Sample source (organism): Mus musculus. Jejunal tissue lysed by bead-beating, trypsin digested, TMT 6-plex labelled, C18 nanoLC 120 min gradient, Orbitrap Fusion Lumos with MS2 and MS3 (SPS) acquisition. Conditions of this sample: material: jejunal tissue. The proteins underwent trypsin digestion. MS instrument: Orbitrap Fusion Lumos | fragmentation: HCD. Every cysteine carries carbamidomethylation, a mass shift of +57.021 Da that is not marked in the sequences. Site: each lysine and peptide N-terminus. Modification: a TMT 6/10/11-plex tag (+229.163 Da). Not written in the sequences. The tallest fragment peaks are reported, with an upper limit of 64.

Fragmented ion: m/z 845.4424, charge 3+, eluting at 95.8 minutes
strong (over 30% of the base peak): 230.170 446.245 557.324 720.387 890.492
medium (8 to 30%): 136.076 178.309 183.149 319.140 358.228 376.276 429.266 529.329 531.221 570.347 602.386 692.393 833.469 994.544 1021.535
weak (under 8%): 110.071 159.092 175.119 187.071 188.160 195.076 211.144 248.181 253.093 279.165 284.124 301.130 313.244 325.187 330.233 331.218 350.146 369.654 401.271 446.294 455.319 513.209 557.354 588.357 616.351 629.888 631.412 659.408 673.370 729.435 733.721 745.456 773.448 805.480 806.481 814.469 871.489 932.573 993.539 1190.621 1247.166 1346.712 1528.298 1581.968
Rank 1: QAQYLGMPINGPFKPDHY - very strong, 99%
Precursor error: -5.5 ppm
Matched intensity: 72%
Cleavages seen: 9 of 17
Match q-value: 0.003
Neutral mass: 2533.305 Da
Order not fixed by the main ion series: P8-K14, P15-D16, H17-Y18
What each peak is:
110.07	imm. H
136.08	imm. Y
183.15	int PI-CO
211.14	int PI
230.17	tag ion
253.09	int DH
301.13	y2-H2O
319.14	y2
325.19	int PIN
330.23	a1
350.15	int PDH
358.23	b1
401.27	a2
429.27	b2
455.32	int KP
513.21	y4-H2O
529.33	a3
531.22	y4
557.32	b3
570.35	int KPD
602.39	int PFK
659.41	int GPFK
692.39	a4
720.39	b4
805.48	a5
814.47	int PFKPD
833.47	b5
890.49	b6
993.54	a7
1021.54	b7